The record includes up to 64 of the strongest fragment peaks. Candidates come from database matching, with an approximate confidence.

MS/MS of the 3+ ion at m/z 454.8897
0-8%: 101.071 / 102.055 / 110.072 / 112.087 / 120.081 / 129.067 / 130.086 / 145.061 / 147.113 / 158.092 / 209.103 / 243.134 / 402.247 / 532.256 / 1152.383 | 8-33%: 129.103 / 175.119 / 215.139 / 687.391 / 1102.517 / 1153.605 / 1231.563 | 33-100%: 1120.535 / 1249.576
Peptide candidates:
* IEGSSSDREVQR	99%
Elemental formula: C53H91N19O23 | Theoretical neutral mass: 1361.6535 Da | Mass error: -4.6 ppm | Share of listed intensity explained: 88% | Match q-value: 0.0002 | Source protein: Protease regulatory ATPase subunit 4 (Tb10.70.3930, Q38BP7) | Residues: 253-264 | Protein's organism: Trypanosoma brucei | Measured neutral mass: 1361.647 Da | Residues the ladder does not order: S4-D7, R8-E9, V10-Q11
What each peak is:
101.071 → imm. Q
102.055 → imm. E
112.087 → imm. R-NH3
145.061 → int. GS
158.092 → y1-NH3
175.119 → y1
215.139 → a2
243.134 → b2
402.247 → y3
532.256 → y9 2+
687.391 → y5
1102.517 → y10-H2O
1120.535 → y10
1231.563 → y11-H2O
1249.576 → y11

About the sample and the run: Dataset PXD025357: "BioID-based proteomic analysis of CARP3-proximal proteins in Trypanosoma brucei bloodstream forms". Origin (species): Trypanosoma brucei. Sample details: material: cells; time: bloodstream form. enzyme=trypsin. Which instrument? Q Exactive. The software merged each recognised isotope cluster into one peak at charge 1.